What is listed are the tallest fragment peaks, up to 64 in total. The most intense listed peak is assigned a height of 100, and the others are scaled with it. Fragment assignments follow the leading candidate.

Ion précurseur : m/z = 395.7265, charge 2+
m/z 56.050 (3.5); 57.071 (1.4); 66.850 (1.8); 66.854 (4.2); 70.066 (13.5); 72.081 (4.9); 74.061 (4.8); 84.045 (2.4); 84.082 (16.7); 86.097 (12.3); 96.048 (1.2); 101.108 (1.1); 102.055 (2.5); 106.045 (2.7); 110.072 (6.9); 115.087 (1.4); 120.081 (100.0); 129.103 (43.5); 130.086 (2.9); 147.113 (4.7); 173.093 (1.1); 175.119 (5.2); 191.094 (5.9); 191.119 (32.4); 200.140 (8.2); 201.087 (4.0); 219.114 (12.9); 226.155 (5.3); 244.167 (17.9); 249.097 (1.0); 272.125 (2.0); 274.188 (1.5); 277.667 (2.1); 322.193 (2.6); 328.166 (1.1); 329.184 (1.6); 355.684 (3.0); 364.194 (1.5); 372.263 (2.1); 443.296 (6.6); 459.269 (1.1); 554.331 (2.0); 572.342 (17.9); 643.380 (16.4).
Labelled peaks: 70.066 -> Imm-P, 84.045 -> Imm-E-H2O, 84.082 -> Imm-K-NH3, 101.108 -> Imm-K, 102.055 -> Imm-E, 120.081 -> Imm-F, 129.103 -> y(1)-H2O, 130.086 -> y(1)-NH3, 147.113 -> y(1), 173.093 -> internal-AE-CO, 191.119 -> a(2), 200.140 -> internal-AK, 201.087 -> internal-AE, 219.114 -> b(2), 226.155 -> y(2)-H2O, 244.167 -> y(2), 272.125 -> internal-AEA, 277.667 -> y(5)-H2O^2, 322.193 -> y(6)^2, 329.184 -> internal-EAK, 372.263 -> y(3), 443.296 -> y(4), 554.331 -> y(5)-H2O, 572.342 -> y(5), 643.380 -> y(6)
Best candidate: FAEAKPK
Confidence: firm
Formula: C37H59N9O10
Precursor error: -0.1 ppm
Explained intensity: 83%
Bond coverage: 6 of 6
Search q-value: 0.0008
Protein match: Amidophosphoribosyltransferase (purF, A0ABY3Z4F9)
Species: Streptomyces rimosus
Measured neutral mass: 789.438 Da

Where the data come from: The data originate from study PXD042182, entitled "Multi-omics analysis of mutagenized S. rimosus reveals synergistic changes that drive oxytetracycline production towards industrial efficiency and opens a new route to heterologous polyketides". The specimen is from Streptomyces rimosus subsp. rimosus. Cleavage enzyme: trypsin. Spectra from Q Exactive HF. The peak lists were processed by MaxQuant, which moves fragments of known charge to their 1+ m/z.